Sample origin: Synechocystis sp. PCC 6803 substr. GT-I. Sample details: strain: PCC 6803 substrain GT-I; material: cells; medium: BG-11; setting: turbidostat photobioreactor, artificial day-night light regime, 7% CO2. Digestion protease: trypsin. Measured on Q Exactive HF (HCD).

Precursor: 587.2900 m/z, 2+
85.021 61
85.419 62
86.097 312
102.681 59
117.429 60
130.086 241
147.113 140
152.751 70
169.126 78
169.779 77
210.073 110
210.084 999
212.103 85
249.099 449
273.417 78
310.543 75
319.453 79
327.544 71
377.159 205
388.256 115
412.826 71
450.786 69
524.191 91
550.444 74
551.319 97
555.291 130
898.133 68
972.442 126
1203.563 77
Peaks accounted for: y1+ +K (147.113), y4+ +GAL (388.256), y5+ +Y (551.319), b2+ +[Gln->pyro-Glu]-QH (249.099), b3+ +Q (377.159), b4+ +M[Oxidation] (524.191), y1-NH3+ (130.086), parent-CH4SO++ (555.291), L/I immonium (86.097)
Sequence: [Gln->pyro-Glu]-QHQM[Oxidation]VYGALK
ID confidence: almost certain
Other possibilities: none found
PTMs: cyclisation to pyroglutamate on the N-terminus and oxidation on M4
Chemical formula: C52H80N14O15S
Precursor mass error: +0.5 ppm
Cleavages seen: 6 of 9
Protein's organism: Synechocystis sp.
Observed mass: 1172.565 Da
Residues whose order the peaks leave open: Q1-H2, G7-L9